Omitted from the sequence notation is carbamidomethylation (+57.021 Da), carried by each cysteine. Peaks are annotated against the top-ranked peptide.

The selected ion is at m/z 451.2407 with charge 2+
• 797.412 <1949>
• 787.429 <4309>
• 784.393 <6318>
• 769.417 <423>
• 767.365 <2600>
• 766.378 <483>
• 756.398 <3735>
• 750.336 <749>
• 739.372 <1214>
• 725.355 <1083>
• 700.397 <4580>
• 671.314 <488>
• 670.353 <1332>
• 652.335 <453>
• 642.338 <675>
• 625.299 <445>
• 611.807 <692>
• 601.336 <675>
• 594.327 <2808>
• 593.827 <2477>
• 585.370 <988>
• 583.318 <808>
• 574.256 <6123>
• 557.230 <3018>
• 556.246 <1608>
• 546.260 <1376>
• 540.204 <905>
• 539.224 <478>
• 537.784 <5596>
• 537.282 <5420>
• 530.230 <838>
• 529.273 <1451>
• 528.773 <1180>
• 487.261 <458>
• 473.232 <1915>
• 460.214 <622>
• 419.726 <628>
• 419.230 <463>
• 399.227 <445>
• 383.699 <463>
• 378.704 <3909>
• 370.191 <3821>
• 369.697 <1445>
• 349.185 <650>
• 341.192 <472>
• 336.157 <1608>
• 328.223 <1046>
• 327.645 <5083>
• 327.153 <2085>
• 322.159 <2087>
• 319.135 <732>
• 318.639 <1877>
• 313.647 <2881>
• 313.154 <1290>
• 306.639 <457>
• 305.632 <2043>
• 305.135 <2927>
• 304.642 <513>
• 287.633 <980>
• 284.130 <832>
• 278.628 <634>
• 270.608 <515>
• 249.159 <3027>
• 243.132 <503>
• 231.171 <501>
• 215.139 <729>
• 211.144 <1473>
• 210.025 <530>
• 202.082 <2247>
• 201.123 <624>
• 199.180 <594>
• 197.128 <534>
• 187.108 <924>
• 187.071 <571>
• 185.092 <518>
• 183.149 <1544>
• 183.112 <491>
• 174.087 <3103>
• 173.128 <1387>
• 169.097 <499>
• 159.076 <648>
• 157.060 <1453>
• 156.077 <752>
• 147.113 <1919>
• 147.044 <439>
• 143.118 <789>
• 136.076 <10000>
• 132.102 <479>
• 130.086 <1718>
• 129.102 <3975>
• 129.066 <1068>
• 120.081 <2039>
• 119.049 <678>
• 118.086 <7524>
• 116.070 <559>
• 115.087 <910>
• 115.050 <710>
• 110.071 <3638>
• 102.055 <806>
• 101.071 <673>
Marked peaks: 118.086 -> y1+, 784.393 -> b7+, 574.256 -> b5+, 327.645 -> b6-NH3++, 700.397 -> y6+, 787.429 -> y7+, 756.398 -> a7+, 174.087 -> a2+, 557.230 -> b5-NH3+, 767.365 -> b7-NH3+, 202.082 -> b2+, 327.153 -> b6-H2O++, 336.157 -> b6++, 556.246 -> b5-H2O+, 546.260 -> a5+, 328.223 -> y3+, 585.370 -> y5+, 287.633 -> b5++, 278.628 -> b5-H2O++, 460.214 -> internal-SDRT, 231.171 -> y2+, 671.314 -> b6+, 766.378 -> b7-H2O+, 383.699 -> b7-H2O++, 769.417 -> y7-H2O+
Proposed sequence: NSDRTPLV, confident
Modifications: none; Calculated monoisotopic mass: 900.4665 Da; Backbone bonds with an ion: 6 of 7; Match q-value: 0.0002; From protein: Vesicle-fusing ATPase (NSF, P46459); Taxon: Homo sapiens; Neutral mass: 900.467 Da; Order taken from the database: R4-T5

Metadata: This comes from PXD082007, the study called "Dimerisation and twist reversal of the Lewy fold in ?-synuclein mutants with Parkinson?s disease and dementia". The sample derives from Homo sapiens. Sample conditions: material: brain; extract: sarkosyl-insoluble fraction; method: label-free LC-MS/MS, Q Exactive Plus. Protease used: trypsin. The experiment used HCD for fragmentation.